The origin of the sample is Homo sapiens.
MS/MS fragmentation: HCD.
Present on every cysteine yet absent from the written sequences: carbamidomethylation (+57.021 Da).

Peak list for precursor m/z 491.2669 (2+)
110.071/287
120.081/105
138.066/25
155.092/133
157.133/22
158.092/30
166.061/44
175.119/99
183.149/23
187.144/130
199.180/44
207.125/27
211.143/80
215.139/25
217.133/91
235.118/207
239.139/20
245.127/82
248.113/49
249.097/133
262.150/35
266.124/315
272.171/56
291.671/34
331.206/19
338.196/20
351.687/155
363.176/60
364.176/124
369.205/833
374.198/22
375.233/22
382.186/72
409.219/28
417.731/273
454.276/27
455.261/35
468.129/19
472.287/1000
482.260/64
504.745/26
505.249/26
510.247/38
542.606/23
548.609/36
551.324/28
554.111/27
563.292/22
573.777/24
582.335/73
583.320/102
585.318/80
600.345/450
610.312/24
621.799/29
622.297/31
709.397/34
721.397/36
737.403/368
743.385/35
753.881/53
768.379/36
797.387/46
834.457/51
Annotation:
m/z 175.119: y1 +R
m/z 262.150: y2 +S
m/z 375.233: y3 +L
m/z 472.287: y4 +P
m/z 600.345: y5 +Q
m/z 737.403: y6 +H
m/z 369.205: y6^2
m/z 834.457: y7 +P
m/z 417.731: y7^2
m/z 245.127: b2 +FP
m/z 382.186: b3 +H
m/z 510.247: b4 +Q
m/z 158.092: y1-NH3
m/z 454.276: y4-H2O
m/z 455.261: y4-NH3
m/z 582.335: y5-H2O
m/z 583.320: y5-NH3
m/z 291.671: y5-H2O^2
m/z 409.219: y7-NH3^2
m/z 364.176: b3-H2O
m/z 351.687: b6-H2O^2
m/z 217.133: a2
m/z 482.260: precursor-H2O^2
m/z 183.149: int PL-CO
m/z 207.125: int PH-CO
m/z 211.143: int PL
m/z 235.118: int PH
m/z 266.124: int HQ
m/z 363.176: int PHQ
m/z 110.071: immonium H
m/z 120.081: immonium F
Likeliest peptide: FPHQPLSR (99%)
Error: +0.0 ppm | Explained intensity: 79% | Bonds covered: 7 of 7 | Protein's organism: Homo sapiens